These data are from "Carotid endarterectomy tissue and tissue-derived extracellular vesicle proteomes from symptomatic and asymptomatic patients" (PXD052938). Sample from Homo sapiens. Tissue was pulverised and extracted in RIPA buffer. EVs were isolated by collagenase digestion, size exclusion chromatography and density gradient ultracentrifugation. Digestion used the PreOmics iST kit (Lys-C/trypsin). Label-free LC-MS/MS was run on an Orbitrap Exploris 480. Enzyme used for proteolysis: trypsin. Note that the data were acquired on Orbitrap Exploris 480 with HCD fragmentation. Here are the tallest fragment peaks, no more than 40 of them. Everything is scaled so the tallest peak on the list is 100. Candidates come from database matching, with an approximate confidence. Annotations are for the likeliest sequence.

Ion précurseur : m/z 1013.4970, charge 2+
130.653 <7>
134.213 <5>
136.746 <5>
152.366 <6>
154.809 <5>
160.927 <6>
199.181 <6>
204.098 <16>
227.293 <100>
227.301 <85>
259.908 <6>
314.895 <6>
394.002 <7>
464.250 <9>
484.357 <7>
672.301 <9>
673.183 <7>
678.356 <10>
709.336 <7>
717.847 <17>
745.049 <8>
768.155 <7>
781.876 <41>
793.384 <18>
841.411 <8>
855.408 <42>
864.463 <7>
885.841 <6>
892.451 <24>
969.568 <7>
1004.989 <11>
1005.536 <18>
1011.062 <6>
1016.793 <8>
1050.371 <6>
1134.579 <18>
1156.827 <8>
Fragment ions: y2 = 204.098 | y4 = 464.250 | b13-NH3++ = 709.336 | b13++ = 717.847 | b14++ = 781.876 | b7 = 793.384 | b15++ = 855.408 | b8 = 892.451 | precursor-NH3++ = 1004.989 | b9 = 1005.536 | b10 = 1134.579
Rank 1: LGEHNIEVLEGNEQFINA [high]
PTMs: none | Error: -0.4 ppm | Matched intensity: 39% | Neutral mass: 2024.979 Da | Specificity: one end was not made by the enzyme | Order taken from the database: L1-E7, G11-E13, N17-A18